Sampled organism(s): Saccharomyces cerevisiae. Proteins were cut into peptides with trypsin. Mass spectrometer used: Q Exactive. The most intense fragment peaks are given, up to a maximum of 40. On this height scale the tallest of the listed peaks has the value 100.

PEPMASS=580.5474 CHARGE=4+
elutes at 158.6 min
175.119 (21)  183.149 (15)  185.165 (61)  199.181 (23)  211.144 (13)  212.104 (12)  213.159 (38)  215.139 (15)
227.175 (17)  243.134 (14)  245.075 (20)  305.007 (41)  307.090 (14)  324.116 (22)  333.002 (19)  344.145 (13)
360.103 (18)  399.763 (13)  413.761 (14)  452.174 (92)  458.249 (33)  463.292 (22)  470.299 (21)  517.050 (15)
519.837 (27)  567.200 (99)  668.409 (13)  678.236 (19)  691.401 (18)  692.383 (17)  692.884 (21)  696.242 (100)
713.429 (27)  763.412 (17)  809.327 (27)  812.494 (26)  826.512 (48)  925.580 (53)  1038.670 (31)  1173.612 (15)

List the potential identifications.
RKDTVLIVLIDDELEDGAC[+45.9877]R (99%)

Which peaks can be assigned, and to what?
175.119: y1, 324.116: y2, 452.174: y4, 567.200: y5, 696.242: y6, 809.327: y7, 713.429: b6, 826.512: b7, 413.761: b7^2, 925.580: b8, 463.292: b8^2, 1038.670: b9, 519.837: b9^2, 691.401: b12^2, 307.090: y2-NH3, 678.236: y6-H2O, 185.165: internal VL-CO, 199.181: internal LI-CO, 213.159: internal VL, 215.139: internal EL-CO, 227.175: internal LI, 243.134: internal EL, 245.075: internal DE, 344.145: internal IDD, 360.103: internal DDE

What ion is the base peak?
m/z 696.242, ion y6, the last 6 residues (EDGACR), charge 1+.